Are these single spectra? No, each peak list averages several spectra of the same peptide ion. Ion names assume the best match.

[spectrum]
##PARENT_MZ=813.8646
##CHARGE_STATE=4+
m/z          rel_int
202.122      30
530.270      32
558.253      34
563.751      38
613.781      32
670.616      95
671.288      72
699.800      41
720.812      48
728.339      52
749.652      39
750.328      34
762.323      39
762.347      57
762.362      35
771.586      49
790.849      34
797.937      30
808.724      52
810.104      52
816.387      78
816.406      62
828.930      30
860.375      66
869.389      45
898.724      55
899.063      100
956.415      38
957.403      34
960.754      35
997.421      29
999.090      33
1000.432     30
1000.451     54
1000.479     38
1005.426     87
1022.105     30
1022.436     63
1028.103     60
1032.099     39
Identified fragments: 869.389 [y7], 671.288 [y12++], 699.800 [y13++], 957.403 [y18++], 749.652 [y21+++], 899.063 [y25+++], 999.090 [y27+++], 1028.103 [y28+++], 558.253 [b5], 956.415 [b18++], 997.421 [y19-NH3++], 563.751 [b10-NH3++], 530.270 [a5]
Proposed peptide: GLSNWDVFSHVPGN[Deamidated]IDDGSNGDVAADHYHR (50%); or GLSN[Deamidated]WDVFSHVPGNIDDGSNGDVAADHYHR (35%)
Too few site-determining ions to place the modification firmly.

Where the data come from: The sample material stems from Zea mays. Fragmented by CID.